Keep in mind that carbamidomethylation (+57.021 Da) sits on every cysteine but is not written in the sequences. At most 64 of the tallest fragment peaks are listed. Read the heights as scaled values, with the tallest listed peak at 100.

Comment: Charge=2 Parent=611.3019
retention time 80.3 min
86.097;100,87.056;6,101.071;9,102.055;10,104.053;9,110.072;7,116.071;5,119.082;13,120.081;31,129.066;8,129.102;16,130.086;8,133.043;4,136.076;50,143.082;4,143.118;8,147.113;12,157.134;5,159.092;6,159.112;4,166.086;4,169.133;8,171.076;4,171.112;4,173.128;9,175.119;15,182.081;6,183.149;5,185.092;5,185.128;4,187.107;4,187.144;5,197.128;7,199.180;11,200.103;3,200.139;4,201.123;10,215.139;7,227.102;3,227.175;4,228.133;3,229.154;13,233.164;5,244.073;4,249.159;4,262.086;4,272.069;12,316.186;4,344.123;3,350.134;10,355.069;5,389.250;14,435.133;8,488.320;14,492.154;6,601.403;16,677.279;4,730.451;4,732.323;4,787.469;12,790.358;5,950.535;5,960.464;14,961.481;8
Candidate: (-17.03)-QCYGEIVTLR
How sure: very strong
Other possibilities: none found
Chemical formula: C53H84N14O17S; Monoisotopic mass: 1220.5860 Da; Error: +2.7 ppm; Backbone bonds with an ion: 7 of 9; Organism: Giardia intestinalis
Fragment annotation:
175.119 y1+
389.250 y3+
488.320 y4+
601.403 y5+
730.451 y6+
787.469 y7+
950.535 y8+
272.069 b2+
435.133 b3+
492.154 b4+
244.073 a2+
173.128 VT-CO internal
187.144 TL-CO internal
197.128 TL-H2O internal
201.123 VT internal
215.139 TL internal
350.134 YGE internal
86.097 imm(L/I)
101.071 imm(Q)
102.055 imm(E)
133.043 imm(C(cam))
136.076 imm(Y)

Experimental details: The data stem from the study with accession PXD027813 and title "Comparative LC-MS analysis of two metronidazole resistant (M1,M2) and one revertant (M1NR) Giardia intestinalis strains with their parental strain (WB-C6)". The sample originates from Giardia lamblia ATCC 50803. Experimental condition: material: trophozoite cells; medium: TYI-S-33; strain: WB-C6; genotype: parental, metronidazole sensitive. The proteins had been digested by trypsin. The peptide ions were fragmented by HCD; the mass spectrometer was Q Exactive Plus.